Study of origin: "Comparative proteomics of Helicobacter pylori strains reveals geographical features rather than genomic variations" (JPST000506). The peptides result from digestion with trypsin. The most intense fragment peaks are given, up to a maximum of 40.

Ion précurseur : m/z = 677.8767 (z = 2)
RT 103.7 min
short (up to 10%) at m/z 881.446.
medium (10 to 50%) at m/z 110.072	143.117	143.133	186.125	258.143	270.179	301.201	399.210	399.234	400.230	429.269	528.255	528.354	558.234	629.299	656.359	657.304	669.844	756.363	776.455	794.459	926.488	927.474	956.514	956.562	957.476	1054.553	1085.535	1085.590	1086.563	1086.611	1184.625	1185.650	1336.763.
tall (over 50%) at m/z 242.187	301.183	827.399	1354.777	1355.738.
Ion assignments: y3+ +PGK = 301.183, y5+ +VK = 528.354, y8+ +YQH = 956.514, y9+ +E = 1085.590, y10+ +V = 1184.625, b2+ +[+57.0215]-IV = 270.179, b6+ = 827.399, b7+ +V = 926.488, b8+ +K = 1054.553, y7-NH3+ = 776.455, a1+ = 143.117, a2+ = 242.187, int. YQHV = 528.255, immonium H = 110.072
Sequences that fit:
1) [+57.0215]-IVEYQHVKPGK	0.85
PTMs: carbamidomethylation on the N-terminus | Monoisotopic mass: 1353.7405 Da | Share of listed intensity explained: 46% | Backbone bonds with an ion: 6 of 10 | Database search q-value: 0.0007 | Protein's organism: Helicobacter pylori | Observed mass: 1353.739 Da